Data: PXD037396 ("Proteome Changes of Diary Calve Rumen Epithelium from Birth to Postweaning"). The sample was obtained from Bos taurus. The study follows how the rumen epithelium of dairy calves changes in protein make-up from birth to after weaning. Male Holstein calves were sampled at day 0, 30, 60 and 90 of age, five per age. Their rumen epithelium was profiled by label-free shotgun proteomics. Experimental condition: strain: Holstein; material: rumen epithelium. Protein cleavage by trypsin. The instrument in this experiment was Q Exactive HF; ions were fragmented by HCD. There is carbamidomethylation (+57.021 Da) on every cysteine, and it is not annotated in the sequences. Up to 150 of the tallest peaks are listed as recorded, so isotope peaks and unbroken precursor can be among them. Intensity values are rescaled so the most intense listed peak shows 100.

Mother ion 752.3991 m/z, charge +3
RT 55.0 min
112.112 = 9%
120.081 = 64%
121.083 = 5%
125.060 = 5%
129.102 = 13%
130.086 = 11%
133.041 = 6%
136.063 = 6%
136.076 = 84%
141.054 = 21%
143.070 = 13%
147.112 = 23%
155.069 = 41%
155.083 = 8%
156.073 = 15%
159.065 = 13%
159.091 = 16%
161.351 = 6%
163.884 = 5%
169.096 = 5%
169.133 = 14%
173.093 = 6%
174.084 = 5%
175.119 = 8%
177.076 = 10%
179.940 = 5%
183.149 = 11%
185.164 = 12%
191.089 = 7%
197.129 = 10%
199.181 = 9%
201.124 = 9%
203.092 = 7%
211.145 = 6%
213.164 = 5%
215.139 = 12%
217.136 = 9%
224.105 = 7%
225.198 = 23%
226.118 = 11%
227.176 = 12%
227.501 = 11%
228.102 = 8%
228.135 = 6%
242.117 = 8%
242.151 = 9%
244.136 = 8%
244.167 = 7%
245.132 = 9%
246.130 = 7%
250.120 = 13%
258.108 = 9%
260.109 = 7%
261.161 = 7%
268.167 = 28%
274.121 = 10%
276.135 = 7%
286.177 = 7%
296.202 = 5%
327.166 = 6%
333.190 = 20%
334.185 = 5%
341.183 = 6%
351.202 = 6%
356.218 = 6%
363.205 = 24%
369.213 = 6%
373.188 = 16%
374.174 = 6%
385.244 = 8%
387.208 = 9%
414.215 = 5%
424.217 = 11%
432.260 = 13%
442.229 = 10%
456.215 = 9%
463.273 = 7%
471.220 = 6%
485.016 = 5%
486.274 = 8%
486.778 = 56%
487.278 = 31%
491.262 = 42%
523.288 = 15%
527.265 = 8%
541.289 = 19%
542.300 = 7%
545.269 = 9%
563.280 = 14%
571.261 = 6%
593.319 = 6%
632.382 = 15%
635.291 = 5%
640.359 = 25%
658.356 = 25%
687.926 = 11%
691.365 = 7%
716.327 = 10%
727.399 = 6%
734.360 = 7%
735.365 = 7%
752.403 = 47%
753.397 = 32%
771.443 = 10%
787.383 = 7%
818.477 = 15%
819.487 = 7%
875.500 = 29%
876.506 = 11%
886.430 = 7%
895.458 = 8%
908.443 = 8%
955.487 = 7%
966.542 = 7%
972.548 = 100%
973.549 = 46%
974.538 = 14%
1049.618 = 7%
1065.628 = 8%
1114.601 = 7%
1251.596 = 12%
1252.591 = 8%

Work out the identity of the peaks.
147.112: y1; 333.190: y2; 432.260: y3; 632.382: y5; 818.477: y7; 875.500: y8; 972.548: y9; 486.778: y9^2; 173.093: b2; 286.177: b3; 385.244: b4; 545.269: b5; 658.356: b6; 771.443: b7; 129.102: y1-H2O; 130.086: y1-NH3; 734.360: y13-NH3^2; 155.083: b2-H2O; 268.167: b3-H2O; 527.265: b5-H2O; 640.359: b6-H2O; 955.487: b9-H2O; 197.129: int. TL-H2O; 199.181: int. LI-CO; 201.124: int. IS; 215.139: int. TL; 227.176: int. LI; 260.109: int. VC; 274.121: int. CL; 341.183: int. PGSV; 373.188: int. LVC; 387.208: int. CLI; 442.229: int. PGSVT; 486.274: int. LVCL; 120.081: immonium F; 133.041: immonium C(cam); 136.076: immonium Y; 159.091: immonium W; 121.083: immonium F isotope; 487.278: y9^2 isotope; 819.487: y7 isotope; 876.506: y8 isotope; 973.549: y9 isotope

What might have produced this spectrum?
- ATLVCLISDFYPGSVTVVWK, 0.99

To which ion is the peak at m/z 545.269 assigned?
m/z 545.269 is labelled b5, which refers to the first 5 residues (ATLVC), charge 1+.

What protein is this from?
Ig-like domain-containing protein (A5PK72), residues 154 to 173; the same sequence is also encoded elsewhere (other genes: 6).

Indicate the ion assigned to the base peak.
The peak at m/z 972.548 is assigned to y9, which represents the last 9 residues (PGSVTVVWK), charge 1+.

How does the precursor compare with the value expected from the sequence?
+2.1 ppm, based on a calculated m/z of 752.3975.